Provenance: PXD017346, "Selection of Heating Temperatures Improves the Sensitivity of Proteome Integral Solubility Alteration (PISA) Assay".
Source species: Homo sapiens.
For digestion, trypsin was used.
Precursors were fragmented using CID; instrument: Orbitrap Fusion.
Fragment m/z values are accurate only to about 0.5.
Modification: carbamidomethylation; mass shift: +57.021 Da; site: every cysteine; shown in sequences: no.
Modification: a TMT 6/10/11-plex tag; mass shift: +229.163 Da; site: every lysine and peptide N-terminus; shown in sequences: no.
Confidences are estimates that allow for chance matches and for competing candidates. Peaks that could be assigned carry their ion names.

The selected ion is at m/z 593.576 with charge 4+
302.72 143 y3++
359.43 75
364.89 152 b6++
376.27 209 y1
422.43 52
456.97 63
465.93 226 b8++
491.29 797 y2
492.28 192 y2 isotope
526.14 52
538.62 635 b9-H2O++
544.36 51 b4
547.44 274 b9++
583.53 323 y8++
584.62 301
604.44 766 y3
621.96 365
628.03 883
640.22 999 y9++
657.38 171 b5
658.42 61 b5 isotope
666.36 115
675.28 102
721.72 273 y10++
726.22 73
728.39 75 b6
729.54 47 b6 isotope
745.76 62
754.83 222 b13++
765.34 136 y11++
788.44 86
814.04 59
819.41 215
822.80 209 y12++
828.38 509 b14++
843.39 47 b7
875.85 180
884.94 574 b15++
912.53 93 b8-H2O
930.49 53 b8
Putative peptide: LGGSLADSYLDEGFLLDK
Conf.: confident
Modified residues: only the fixed ones
Chemical formula: C102[13C]8H173N21[15N]2O34
Monoisotopic mass: 2370.2724 Da
Cleavages seen: 12 of 17
Protein match: T-complex protein 1 subunit beta (CCT2, P78371)
Protein positions: 205-222
Neutral mass: 2370.275 Da
Order not shown by the fragments: L1-S4, D11-G13